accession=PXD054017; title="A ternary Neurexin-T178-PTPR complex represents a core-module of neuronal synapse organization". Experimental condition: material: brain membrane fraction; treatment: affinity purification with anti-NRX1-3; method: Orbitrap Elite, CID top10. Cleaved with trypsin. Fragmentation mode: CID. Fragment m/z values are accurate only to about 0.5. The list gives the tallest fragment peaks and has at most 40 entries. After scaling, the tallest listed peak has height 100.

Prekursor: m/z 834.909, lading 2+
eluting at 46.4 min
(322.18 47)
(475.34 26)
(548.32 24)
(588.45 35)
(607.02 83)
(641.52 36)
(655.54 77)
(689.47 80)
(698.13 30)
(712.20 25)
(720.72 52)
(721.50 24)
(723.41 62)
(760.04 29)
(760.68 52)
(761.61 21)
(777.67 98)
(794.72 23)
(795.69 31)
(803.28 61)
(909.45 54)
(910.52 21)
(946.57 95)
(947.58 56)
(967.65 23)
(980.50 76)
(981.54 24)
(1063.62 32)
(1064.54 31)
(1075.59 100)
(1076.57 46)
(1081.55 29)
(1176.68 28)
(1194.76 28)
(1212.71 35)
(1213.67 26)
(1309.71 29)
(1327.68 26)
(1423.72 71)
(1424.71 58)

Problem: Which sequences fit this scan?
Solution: DLLS[Formyl]HEDAATLNDVK
Confidence: probable

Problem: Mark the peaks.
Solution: y4 = 475.34, y5 = 588.45, y11++ = 607.02, y6 = 689.47, b6 = 723.41, y7 = 760.68, y7 isotope = 761.61, y14++ = 777.67, b8 = 909.45, b8 isotope = 910.52, y9 = 946.57, y9 isotope = 947.58, b9 = 980.50, b9 isotope = 981.54, y10 = 1075.59, y10 isotope = 1076.57, b10 = 1081.55, b11-H2O = 1176.68, b11 = 1194.76, y11 = 1212.71, y11 isotope = 1213.67, y12-H2O = 1309.71, y12 = 1327.68, b13 = 1423.72, b13 isotope = 1424.71

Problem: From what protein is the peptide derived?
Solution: Calcium uniporter protein, mitochondrial (Mcu, Q3UMR5, Mus musculus), residues 165 to 179.

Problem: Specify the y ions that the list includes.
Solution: y4, y5, y6, y7, y9, y10, y11, y12 and y14.